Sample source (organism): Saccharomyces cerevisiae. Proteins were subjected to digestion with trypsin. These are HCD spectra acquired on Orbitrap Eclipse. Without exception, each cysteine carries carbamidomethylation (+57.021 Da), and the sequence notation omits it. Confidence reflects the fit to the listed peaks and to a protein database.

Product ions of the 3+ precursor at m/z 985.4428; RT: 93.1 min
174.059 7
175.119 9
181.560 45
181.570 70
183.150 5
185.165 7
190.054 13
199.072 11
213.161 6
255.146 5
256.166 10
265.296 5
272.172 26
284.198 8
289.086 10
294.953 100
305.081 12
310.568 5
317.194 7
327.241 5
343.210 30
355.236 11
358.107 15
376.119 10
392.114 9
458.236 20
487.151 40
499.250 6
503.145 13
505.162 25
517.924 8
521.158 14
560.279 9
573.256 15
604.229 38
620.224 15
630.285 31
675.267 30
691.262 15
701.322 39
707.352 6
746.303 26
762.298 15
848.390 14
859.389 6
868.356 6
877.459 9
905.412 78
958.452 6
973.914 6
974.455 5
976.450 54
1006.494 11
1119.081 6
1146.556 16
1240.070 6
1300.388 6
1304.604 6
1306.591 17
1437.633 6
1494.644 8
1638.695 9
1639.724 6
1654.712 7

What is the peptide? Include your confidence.
[Acetyl]-MDSEVAALVIDNGSGM[Oxidation]CK[Acetyl]AGFAGDDAPR (95%)

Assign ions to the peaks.
mz,ion
174.059,b1
175.119,y1
185.165,LV-CO internal
213.161,LV internal
255.146,y2-NH3
256.166,AAL internal
272.172,y2
284.198,ALV internal
289.086,b2
343.210,y3
355.236,VAAL internal
358.107,b3-H2O
376.119,b3
458.236,y4
487.151,b4-H2O
505.162,b4
604.229,b5
630.285,y6
675.267,b6
701.322,y7
746.303,b7
848.390,y8
859.389,b8
905.412,y9
958.452,b9
976.450,y10
1146.556,y11
1306.591,y12
1654.712,y16

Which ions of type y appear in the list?
y1, y2, y3, y4, y6, y7, y8, y9, y10, y11, y12 and y16.

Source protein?
Actin (ACT1, P60010), residues 1 to 28.

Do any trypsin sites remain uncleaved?
No site was missed.

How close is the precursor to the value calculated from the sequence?
Expected m/z 985.4370; deviation +5.9 ppm.